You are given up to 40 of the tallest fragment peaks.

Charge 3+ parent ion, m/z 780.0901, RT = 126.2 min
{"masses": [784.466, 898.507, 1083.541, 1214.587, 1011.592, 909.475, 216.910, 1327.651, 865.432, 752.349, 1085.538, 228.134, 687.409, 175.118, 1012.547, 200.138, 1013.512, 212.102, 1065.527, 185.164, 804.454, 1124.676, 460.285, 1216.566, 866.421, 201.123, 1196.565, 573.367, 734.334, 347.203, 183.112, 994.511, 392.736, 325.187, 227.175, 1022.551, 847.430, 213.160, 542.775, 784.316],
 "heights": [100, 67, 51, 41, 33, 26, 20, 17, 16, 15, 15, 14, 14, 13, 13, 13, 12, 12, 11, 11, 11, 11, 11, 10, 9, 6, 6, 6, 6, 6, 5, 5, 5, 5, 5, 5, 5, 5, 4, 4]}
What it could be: {"EVGTEHVLFAMLLNPNLLATR": "99%"}
PTMs: none | Share of listed intensity explained: 79% | Cleavages seen: 12 of 20 | Protein: ATP-dependent Clp protease ATP-binding subunit (IGS65_006955, A0AAX1K1P5) | Position in protein: 106-126
Peak assignments: 175.118 -> y_1, 347.203 -> y_3, 460.285 -> y_4, 573.367 -> y_5, 687.409 -> y_6, 784.466 -> y_7, 392.736 -> y_7 2+, 898.507 -> y_8, 1011.592 -> y_9, 1124.676 -> y_10, 752.349 -> b_7, 865.432 -> b_8, 1083.541 -> b_10, 1214.587 -> b_11, 1327.651 -> b_12, 734.334 -> b_7-H2O, 847.430 -> b_8-H2O, 1065.527 -> b_10-H2O, 1196.565 -> b_11-H2O, 201.123 -> a_2, 185.164 -> internal-VL-CO, 200.138 -> internal-LN-CO, 212.102 -> internal-NP, 213.160 -> internal-VL, 227.175 -> internal-LL, 228.134 -> internal-LN, 325.187 -> internal-LNP

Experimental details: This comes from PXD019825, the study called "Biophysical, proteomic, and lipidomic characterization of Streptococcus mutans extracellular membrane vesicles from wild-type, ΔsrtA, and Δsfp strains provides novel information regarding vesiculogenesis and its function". The sample material stems from Streptococcus mutans serotype C. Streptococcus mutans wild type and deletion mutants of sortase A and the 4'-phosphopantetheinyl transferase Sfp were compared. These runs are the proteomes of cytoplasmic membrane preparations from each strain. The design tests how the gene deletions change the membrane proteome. Conditions of this sample: material: cytoplasmic membrane; medium: Terleckyj defined medium; genotype: srtA deletion. Proteins were cut into peptides with trypsin. Source instrument: Q Exactive HF.